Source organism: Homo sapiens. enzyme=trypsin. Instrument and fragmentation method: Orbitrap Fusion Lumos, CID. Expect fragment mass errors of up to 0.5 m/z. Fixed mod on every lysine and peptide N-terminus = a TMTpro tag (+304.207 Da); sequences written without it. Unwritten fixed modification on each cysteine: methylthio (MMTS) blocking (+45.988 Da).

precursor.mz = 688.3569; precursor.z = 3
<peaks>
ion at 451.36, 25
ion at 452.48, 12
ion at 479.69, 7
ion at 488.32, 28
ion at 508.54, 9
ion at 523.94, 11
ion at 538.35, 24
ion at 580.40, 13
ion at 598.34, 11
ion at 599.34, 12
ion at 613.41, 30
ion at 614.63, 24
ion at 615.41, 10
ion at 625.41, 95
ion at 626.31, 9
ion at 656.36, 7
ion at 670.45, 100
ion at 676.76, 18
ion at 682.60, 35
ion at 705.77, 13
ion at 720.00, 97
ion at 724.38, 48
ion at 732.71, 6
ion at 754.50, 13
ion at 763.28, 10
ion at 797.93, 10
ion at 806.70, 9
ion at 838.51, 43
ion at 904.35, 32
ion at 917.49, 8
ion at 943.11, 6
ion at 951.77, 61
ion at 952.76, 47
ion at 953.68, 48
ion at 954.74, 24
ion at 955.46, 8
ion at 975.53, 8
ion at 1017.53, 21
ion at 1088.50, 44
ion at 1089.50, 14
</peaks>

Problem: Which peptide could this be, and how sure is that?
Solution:
1. SYCAEIAHNVSSK [99%]

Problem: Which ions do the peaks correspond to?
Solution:
y1 +K	451.36
y2 +S	538.35
y3 +S	625.41
y4 +V	724.38
y5 +N	838.51
y6 +H	975.53
y6 2+	488.32
y7 2+ +A	523.94
y8 2+ +I	580.40
b5	904.35
b6 +I	1017.53
b7 +A	1088.50
b8 2+ +H	613.41
b9 2+ +N	670.45
b10 2+ +V	720.00
b11 2+ +S	763.28
b11-H2O 2+	754.50
b12-H2O 2+	797.93
prec-H2O 3+	682.60
y3 M+1	626.31
b7 M+1	1089.50

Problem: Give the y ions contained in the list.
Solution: y1, y2, y3, y4, y5, y6, y7 and y8.

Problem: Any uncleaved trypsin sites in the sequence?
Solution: Missed cleavages: none.